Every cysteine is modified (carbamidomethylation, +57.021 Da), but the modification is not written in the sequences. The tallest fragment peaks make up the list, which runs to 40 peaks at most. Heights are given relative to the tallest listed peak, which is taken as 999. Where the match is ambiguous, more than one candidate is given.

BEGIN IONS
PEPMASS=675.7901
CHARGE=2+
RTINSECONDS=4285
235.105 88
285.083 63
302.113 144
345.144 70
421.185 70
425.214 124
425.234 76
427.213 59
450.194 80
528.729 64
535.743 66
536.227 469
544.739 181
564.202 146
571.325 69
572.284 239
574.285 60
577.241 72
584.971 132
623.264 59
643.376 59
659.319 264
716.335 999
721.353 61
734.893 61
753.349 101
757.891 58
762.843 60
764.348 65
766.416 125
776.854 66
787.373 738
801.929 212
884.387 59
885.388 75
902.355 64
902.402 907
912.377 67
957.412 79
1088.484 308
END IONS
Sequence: DFWDAGSFYSR (near certain)
Formula: C63H79N15O19 | Mass error: -1.5 ppm | Bond coverage: 7 of 10 | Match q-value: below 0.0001 | Source protein: Hydrogenase (BKM63_22910, A0A1J7C1V8) | Location: 305-315 | Order not shown by the fragments: D1-F2, Y9-R11
Marked peaks: 425.214 y3, 572.284 y4, 659.319 y5, 716.335 y6, 787.373 y7, 902.402 y8, 1088.484 y9, 544.739 y9(2+), 564.202 b4, 884.387 y8-18, 885.388 y8-17, 535.743 y9-18(2+), 536.227 y9-17(2+), 235.105 a2, 421.185 a3, 302.113 int. WD

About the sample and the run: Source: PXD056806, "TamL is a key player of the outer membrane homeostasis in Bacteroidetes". The sample was obtained from Flavobacterium johnsoniae. Conditions of this sample: medium: CYE medium. Proteolysis was carried out with trypsin. Acquisition instrument: timsTOF Pro.